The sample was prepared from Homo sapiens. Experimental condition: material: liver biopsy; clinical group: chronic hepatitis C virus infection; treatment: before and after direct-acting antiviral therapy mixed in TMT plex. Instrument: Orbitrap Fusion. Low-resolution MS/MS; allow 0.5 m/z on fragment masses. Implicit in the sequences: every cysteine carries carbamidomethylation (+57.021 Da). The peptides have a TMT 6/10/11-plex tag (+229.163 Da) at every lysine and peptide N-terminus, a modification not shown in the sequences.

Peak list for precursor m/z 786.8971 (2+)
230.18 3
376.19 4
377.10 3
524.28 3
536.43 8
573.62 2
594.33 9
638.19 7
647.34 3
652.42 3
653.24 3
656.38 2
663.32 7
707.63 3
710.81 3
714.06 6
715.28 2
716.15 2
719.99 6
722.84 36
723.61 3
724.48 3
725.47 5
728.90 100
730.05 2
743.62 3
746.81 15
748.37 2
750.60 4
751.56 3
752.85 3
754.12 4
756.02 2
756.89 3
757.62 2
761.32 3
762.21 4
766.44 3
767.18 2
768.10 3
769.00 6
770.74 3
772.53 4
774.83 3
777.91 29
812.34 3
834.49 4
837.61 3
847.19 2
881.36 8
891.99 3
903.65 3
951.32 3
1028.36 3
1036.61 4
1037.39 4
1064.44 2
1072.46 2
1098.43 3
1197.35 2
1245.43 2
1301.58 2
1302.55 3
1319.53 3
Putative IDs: {"FFNSSS[Phospho]FAK": "confident, 98%"}
Molecular formula: C65[13C]8H108N13[15N]2O21P | Monoisotopic mass: 1571.7791 Da | Precursor mass error: +0.4 ppm | Source protein: Protein ITPRID2 (ITPRID2, P28290) | Position in protein: 204-212 | Protein's organism: Homo sapiens | Measured neutral mass: 1571.780 Da | Residues whose order the peaks leave open: F1-F2, N3-S4, F7-A8
Peaks accounted for:
mz,ion
376.19,y1
524.28,b2
594.33,y3
663.32,y4-H3PO4
725.47,b4
761.32,y4
777.91,parent-H2O++
812.34,b5
881.36,b6-H3PO4
1028.36,b7-H3PO4